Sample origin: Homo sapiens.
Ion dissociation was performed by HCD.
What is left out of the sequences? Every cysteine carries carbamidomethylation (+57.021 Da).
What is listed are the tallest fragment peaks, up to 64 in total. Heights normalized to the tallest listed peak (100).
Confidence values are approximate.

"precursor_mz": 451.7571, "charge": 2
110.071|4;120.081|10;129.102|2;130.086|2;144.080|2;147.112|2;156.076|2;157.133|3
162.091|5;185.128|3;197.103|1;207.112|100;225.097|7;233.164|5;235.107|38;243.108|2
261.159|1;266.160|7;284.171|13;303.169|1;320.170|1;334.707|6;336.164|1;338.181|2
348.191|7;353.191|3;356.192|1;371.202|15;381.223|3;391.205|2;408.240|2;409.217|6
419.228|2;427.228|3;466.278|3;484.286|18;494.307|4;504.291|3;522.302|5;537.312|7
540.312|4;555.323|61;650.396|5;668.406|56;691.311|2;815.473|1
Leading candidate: SFIALSHK 99%
Molecular formula: C42H67N11O11; Bonds covered: 7 of 7; Source protein: HAUS augmin-like complex subunit 5 (HAUS5, O94927); Species: Homo sapiens
Labelled peaks: 110.071 is immonium H | 120.081 is immonium F | 129.102 is y1-H2O | 130.086 is y1-NH3 | 147.112 is y1 | 157.133 is IA-CO internal | 185.128 is IA internal | 197.103 is SH-CO internal | 207.112 is a2 | 225.097 is SH internal | 233.164 is FI-CO internal | 235.107 is b2 | 261.159 is FI internal | 266.160 is y2-H2O | 284.171 is y2 | 320.170 is LSH-H2O internal | 334.707 is y6^2 | 338.181 is LSH internal | 348.191 is b3 | 353.191 is y3-H2O | 371.202 is y3 | 408.240 is y7^2 | 409.217 is ALSH internal | 419.228 is b4 | 466.278 is y4-H2O | 484.286 is y4 | 537.312 is y5-H2O | 555.323 is y5 | 650.396 is y6-H2O | 668.406 is y6 | 815.473 is y7